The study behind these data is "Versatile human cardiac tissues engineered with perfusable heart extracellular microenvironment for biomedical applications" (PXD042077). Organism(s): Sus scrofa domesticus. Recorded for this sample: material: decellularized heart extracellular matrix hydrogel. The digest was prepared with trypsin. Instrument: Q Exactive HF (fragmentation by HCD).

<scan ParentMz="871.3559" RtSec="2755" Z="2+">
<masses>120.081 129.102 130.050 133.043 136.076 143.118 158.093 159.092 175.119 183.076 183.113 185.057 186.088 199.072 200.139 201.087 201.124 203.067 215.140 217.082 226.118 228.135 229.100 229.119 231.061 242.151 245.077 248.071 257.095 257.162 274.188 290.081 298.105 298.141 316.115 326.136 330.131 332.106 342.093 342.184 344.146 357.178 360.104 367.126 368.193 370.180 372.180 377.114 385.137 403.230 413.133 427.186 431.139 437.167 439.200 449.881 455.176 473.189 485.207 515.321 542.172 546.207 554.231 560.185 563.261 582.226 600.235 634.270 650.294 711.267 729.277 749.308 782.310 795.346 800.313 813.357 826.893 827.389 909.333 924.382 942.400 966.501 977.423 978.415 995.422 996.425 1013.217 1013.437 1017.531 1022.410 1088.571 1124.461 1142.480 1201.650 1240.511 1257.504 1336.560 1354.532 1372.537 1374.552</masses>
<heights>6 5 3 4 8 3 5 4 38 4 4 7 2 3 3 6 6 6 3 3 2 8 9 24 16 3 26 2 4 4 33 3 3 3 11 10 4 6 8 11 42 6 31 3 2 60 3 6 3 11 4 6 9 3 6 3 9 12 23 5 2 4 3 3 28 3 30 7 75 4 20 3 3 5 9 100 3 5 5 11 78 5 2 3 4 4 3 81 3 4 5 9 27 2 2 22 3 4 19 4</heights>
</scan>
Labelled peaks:
175.119 y1
274.188 y2
403.230 y3
563.261 y4
650.294 y5
813.357 y6
942.400 y7
1013.437 y8
1142.480 y9
1257.504 y10
1372.537 y11
257.095 b2
370.180 b3
485.207 b4
600.235 b5
729.277 b6
800.313 b7
158.093 y1-NH3
257.162 y2-NH3
795.346 y6-H2O
924.382 y7-H2O
995.422 y8-H2O
1124.461 y9-H2O
1354.532 y11-H2O
582.226 b5-H2O
711.267 b6-H2O
782.310 b7-H2O
229.100 a2
342.184 a3
183.076 EA-H2O internal
201.087 EA internal
201.124 LD-CO internal
203.067 DD-CO internal
217.082 DE-CO internal
229.119 LD internal
231.061 DD internal
245.077 DE internal
248.071 SC[Carbamidomethyl] internal
290.081 C[Carbamidomethyl]E internal
298.105 DEA-H2O internal
316.115 DEA internal
330.131 EAE internal
342.093 DDE-H2O internal
344.146 LDD internal
360.104 DDE internal
377.114 SC[Carbamidomethyl]E internal
431.139 DDEA internal
473.189 LDDE internal
133.043 imm C(cam)
136.076 imm Y
996.425 y8-H2O M+1
ID: C[Pyro-carbamidomethyl]LLDDEAEYSC[Carbamidomethyl]EVR
Reliability: 75%
Other contenders: other (25%)
Measured neutral mass: 1740.697 Da